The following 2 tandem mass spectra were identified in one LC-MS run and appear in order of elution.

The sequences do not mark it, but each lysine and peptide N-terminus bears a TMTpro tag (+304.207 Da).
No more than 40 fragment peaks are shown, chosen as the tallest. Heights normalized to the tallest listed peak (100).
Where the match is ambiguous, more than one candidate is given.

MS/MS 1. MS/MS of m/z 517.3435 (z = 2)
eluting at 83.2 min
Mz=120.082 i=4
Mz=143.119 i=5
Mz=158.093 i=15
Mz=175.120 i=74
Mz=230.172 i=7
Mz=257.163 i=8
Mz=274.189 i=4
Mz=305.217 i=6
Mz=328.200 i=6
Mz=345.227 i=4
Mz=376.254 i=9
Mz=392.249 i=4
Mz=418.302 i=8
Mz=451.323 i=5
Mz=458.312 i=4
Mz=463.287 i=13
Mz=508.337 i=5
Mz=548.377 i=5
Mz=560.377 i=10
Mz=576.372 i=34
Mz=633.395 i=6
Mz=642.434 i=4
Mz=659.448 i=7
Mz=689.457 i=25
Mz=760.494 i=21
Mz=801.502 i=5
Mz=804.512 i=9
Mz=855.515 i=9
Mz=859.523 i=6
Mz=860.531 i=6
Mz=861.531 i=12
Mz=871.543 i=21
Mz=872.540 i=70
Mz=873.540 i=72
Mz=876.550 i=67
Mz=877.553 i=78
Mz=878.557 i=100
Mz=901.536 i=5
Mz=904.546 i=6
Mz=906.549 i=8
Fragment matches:
175.120 y1 +R
274.189 y2 +V
345.227 y3 +A
458.312 y4 +L
642.434 y6 +AL
392.249 b1 +S
463.287 b2 +A
576.372 b3 +L
689.457 b4 +L
760.494 b5 +A
158.093 y1-NH3
257.163 y2-NH3
328.200 y3-NH3
548.377 a3
508.337 parent-H2O++
305.217 cleaved tag
Call: SALLAVR
Estimated confidence: good
Next best: none

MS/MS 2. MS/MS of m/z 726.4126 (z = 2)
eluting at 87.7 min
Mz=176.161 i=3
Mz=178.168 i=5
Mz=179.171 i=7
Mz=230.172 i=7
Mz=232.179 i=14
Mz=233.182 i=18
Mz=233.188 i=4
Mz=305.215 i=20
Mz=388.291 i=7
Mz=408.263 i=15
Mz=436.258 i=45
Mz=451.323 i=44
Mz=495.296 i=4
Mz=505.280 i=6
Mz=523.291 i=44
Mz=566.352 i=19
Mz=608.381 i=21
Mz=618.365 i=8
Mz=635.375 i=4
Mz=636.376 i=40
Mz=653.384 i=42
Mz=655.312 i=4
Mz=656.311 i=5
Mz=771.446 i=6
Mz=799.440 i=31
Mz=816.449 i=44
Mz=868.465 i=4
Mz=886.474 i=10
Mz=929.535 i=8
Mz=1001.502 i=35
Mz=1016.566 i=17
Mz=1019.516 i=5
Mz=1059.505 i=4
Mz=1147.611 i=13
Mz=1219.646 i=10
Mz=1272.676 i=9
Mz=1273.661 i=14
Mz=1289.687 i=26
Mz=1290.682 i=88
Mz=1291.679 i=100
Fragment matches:
451.323 y1 +K
566.352 y2 +D
653.384 y3 +S
816.449 y4 +Y
929.535 y5 +I
1016.566 y6 +S
436.258 b1 +M
523.291 b2 +S
636.376 b3 +I
799.440 b4 +Y
886.474 b5 +S
1001.502 b6 +D
635.375 y3-H2O
505.280 b2-H2O
618.365 b3-H2O
868.465 b5-H2O
408.263 a1
495.296 a2
608.381 a3
771.446 a4
305.215 cleaved tag
Call: MSIYSDK
Estimated confidence: firm
Next best: none

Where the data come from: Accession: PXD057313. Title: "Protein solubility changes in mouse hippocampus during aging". The material is from Mus musculus. Experimental condition: run type: fraction series; material: hippocampus; fraction: 9. The protease here was trypsin. Fragment spectra were generated by HCD and measured on Orbitrap Exploris 480.